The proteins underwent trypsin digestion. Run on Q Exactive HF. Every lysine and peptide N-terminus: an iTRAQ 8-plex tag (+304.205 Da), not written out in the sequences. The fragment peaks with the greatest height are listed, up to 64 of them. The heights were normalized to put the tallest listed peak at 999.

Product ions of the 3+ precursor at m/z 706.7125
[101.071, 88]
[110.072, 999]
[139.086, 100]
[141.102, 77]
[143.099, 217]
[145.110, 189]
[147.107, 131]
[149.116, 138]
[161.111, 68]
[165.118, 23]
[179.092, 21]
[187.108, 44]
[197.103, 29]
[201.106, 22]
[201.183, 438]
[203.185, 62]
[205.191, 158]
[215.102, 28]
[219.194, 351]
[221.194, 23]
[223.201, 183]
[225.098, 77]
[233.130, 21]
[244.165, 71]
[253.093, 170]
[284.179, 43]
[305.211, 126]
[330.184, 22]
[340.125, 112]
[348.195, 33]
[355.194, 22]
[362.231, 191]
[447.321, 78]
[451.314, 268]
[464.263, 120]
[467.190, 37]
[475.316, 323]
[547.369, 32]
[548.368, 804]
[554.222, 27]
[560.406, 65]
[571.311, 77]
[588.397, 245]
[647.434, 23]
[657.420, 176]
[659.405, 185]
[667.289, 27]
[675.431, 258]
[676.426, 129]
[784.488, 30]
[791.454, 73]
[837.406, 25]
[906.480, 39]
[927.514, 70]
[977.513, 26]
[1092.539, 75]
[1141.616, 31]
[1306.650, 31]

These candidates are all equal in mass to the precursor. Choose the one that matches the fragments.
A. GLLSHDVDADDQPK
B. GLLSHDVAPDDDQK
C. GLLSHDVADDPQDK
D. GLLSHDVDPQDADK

The answer is A. Tally of matched b and y ions: 16 for A, 9 for B, 11 for C and 12 for D.

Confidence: 99%
Fragment annotation: 110.072 -> Imm-H, 548.368 -> y2, 475.316 -> b2, 451.314 -> y1, 675.431 -> b4, 588.397 -> b3, 362.231 -> b1, 659.405 -> y3-NH3, 657.420 -> b4-H2O, 253.093 -> int HD, 676.426 -> y3, 305.211 -> whole tag, 464.263 -> b6²⁺, 340.125 -> int SHD, 101.071 -> Imm-Q, 447.321 -> a2, 225.098 -> int SH, 571.311 -> b8²⁺, 1092.539 -> y7, 791.454 -> y4, 927.514 -> b6, 560.406 -> a3, 187.108 -> int DV-CO, 906.480 -> y5, 467.190 -> int HDVD, 1141.616 -> b8, 1306.650 -> y9, 197.103 -> int SH-CO, 215.102 -> int DV, 977.513 -> y6, 647.434 -> a4